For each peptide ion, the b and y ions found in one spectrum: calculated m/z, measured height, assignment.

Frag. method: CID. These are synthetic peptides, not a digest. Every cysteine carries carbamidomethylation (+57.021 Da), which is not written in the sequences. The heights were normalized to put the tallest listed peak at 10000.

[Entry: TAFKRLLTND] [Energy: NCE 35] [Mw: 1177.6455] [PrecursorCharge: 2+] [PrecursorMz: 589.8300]
Ion m/z	rel_int	ion
248.088	700	y(2)
302.682	200	b(5)^2
320.160	600	b(3)
349.135	1000	y(3)
359.224	100	b(6)^2
415.766	200	b(7)^2
430.253	900	y(7)^2
448.255	700	b(4)
462.219	400	y(4)
466.290	1200	b(8)^2
503.788	10000	y(8)^2
523.311	5400	b(9)^2
539.306	2100	y(9)^2
575.304	2000	y(5)
604.357	1200	b(5)
717.441	1400	b(6)
731.405	2900	y(6)
830.525	5000	b(7)
859.500	1700	y(7)
931.572	600	b(8)
1006.568	1200	y(8)
1045.615	500	b(9)

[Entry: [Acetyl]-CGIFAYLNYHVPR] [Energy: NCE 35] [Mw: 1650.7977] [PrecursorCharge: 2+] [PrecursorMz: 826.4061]
Ion m/z	rel_int	ion
260.070	1600	b(2)
272.172	5200	y(2)
371.240	3601	y(3)
373.154	6099	b(3)
449.748	300	y(7)^2
508.299	3799	y(4)
520.222	7100	b(4)
531.280	700	y(8)^2
566.799	1200	y(9)^2
591.260	7300	b(5)
640.333	5200	y(10)^2
671.362	3899	y(5)
690.824	100	b(11)^2
696.875	800	y(11)^2
725.385	3301	y(12)^2
739.350	100	b(12)^2
754.323	2700	b(6)
785.405	8501	y(6)
867.407	700	b(7)
898.489	8198	y(7)
981.450	100	b(8)
1061.553	10000	y(8)
1132.590	7500	y(9)
1144.513	2600	b(9)
1279.658	7700	y(10)
1281.572	5200	b(10)
1380.641	9800	b(11)
1392.742	100	y(11)
1449.764	600	y(12)
1477.693	100	b(12)

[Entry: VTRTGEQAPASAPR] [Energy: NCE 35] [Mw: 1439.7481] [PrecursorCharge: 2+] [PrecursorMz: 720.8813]
Ion m/z	rel_int	ion
272.172	1500	y(2)
343.209	1000	y(3)
357.224	1700	b(3)
386.701	200	b(7)^2
399.217	300	y(8)^2
422.220	200	b(8)^2
430.241	1300	y(4)
458.272	500	b(4)
470.746	300	b(9)^2
492.249	300	y(10)^2
501.278	500	y(5)
506.265	200	b(10)^2
515.294	600	b(5)
549.781	400	b(11)^2
585.299	200	b(12)^2
598.331	10000	y(6)
620.823	2500	y(12)^2
633.826	600	b(13)^2
644.336	8599	b(6)
669.368	4399	y(7)
671.347	1801	y(13)^2
772.395	1600	b(7)
797.426	9902	y(8)
843.432	5098	b(8)
926.469	1400	y(9)
940.485	300	b(9)
983.490	6001	y(10)
1011.522	1801	b(10)
1084.538	8901	y(11)
1098.554	2100	b(11)
1169.591	7700	b(12)
1266.644	1300	b(13)

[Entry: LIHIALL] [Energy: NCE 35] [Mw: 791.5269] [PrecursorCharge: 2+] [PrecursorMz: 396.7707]
Ion m/z	rel_int	ion
132.102	2500	y(1)
227.175	100	b(2)
245.186	1300	y(2)
316.223	200	y(3)
331.223	1300	b(6)^2
364.234	400	b(3)
429.307	200	y(4)
477.318	500	b(4)
548.355	2700	b(5)
566.366	400	y(5)
661.440	10000	b(6)
679.450	100	y(6)

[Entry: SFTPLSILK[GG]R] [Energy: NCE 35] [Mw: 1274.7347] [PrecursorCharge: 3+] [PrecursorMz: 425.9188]
Ion m/z	rel_int	ion
175.119	300	y(1)
209.132	100	y(2)^2
235.108	1700	b(2)
265.674	900	y(3)^2
322.216	600	y(4)^2
336.155	500	b(3)
365.732	300	y(5)^2
417.257	2100	y(2)
470.801	1700	y(7)^2
521.324	10000	y(8)^2
530.341	1600	y(3)
594.859	200	y(9)^2
633.324	200	b(6)
643.425	100	y(4)
730.457	200	y(5)
746.408	100	b(7)

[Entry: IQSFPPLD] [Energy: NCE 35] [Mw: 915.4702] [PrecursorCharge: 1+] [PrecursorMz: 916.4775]
Ion m/z	rel_int	ion
344.182	500	y(3)
441.234	10000	y(4)
573.303	200	b(5)
588.303	800	y(5)
675.335	700	y(6)
783.440	1899	b(7)

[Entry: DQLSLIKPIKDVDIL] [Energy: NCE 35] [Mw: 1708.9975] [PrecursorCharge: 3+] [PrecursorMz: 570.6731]
Ion m/z	rel_int	ion
244.093	1600	b(2)
245.186	400	y(2)
357.177	700	b(3)
399.740	300	b(7)^2
444.209	300	b(4)
448.266	200	b(8)^2
456.774	1300	y(8)^2
504.808	500	b(9)^2
520.821	800	y(9)^2
557.293	500	b(5)
577.363	500	y(10)^2
626.369	100	b(11)^2
633.905	500	y(11)^2
670.377	1700	b(6)
675.903	200	b(12)^2
677.421	2900	y(12)^2
702.403	200	y(6)
733.417	10000	b(13)^2
789.959	8301	b(14)^2
797.993	200	y(14)^2
798.472	500	b(7)
895.525	100	b(8)
912.540	1200	y(8)
1008.609	300	b(9)
1136.704	100	b(10)

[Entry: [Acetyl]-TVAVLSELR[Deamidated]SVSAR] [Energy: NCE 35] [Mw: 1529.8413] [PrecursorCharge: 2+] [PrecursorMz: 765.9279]
Ion m/z	rel_int	ion
243.134	200	b(2)
246.156	3101	y(2)
314.171	1801	b(3)
333.188	7300	y(3)
413.239	2100	b(4)
432.257	1700	y(4)
519.289	9102	y(5)
526.324	3301	b(5)
550.303	500	b(10)^2
613.356	1500	b(6)
643.354	1000	b(12)^2
644.865	1600	y(12)^2
676.374	2800	y(6)
678.872	500	b(13)^2
742.398	2700	b(7)
789.458	2200	y(7)
855.482	10000	b(8)
918.500	400	y(8)
1005.532	3601	y(9)
1012.567	800	b(9)
1099.599	1600	b(10)
1118.616	200	y(10)
1198.668	900	b(11)
1285.700	3201	b(12)
1356.737	400	b(13)

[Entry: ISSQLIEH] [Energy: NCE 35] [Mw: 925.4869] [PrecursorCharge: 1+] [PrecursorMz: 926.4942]
Ion m/z	rel_int	ion
285.119	2100	y(2)
398.203	7100	y(3)
416.214	4800	b(4)
511.287	8901	y(4)
529.298	10000	b(5)
639.346	1200	y(5)
642.382	6499	b(6)
726.378	8101	y(6)
771.425	7998	b(7)
813.410	1000	y(7)

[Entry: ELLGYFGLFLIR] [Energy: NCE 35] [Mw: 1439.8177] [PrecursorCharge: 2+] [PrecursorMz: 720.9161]
Ion m/z	rel_int	ion
243.134	2100	b(2)
288.203	1700	y(2)
356.218	800	b(3)
359.734	200	y(6)^2
401.287	3201	y(3)
413.239	600	b(4)
514.800	400	y(8)^2
543.311	600	y(9)^2
548.355	6699	y(4)
576.303	2500	b(5)
599.853	6099	y(10)^2
656.395	800	y(11)^2
661.440	2100	y(5)
780.393	600	b(7)
865.529	10000	y(7)
893.477	1899	b(8)
1028.593	3701	y(8)
1040.545	1400	b(9)
1085.614	4500	y(9)
1153.629	1100	b(10)
1198.698	3000	y(10)
1266.713	1500	b(11)

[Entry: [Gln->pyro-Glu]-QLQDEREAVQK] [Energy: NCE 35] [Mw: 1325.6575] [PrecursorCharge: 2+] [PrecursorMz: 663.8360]
Ion m/z	rel_int	ion
225.123	200	b(2)
275.171	800	y(2)
353.182	1000	b(3)
365.714	600	y(6)^2
374.240	600	y(3)
430.235	6499	y(7)^2
441.701	400	b(7)^2
445.277	1200	y(4)
468.209	800	b(4)
477.220	400	b(8)^2
487.749	600	y(8)^2
551.778	400	y(9)^2
574.320	500	y(5)
590.783	200	b(10)^2
597.251	300	b(5)
608.320	300	y(10)^2
730.421	1500	y(6)
753.353	800	b(6)
859.463	900	y(7)
882.395	2400	b(7)
953.432	4099	b(8)
974.490	500	y(8)
1052.501	10000	b(9)
1180.559	5298	b(10)

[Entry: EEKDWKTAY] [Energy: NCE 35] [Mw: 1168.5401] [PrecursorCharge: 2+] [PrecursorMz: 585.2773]
Ion m/z	rel_int	ion
182.081	2500	y(1)
241.634	1000	y(4)^2
253.118	3000	y(2)
354.166	2000	y(3)
387.187	1000	b(3)
456.235	8501	y(7)^2
482.261	4500	y(4)
494.740	3999	b(8)^2
502.214	3000	b(4)
520.756	7500	y(8)^2
668.340	10000	y(5)
688.294	1500	b(5)
783.367	5498	y(6)
816.389	3000	b(6)
911.462	2000	y(7)
917.436	500	b(7)
988.473	1000	b(8)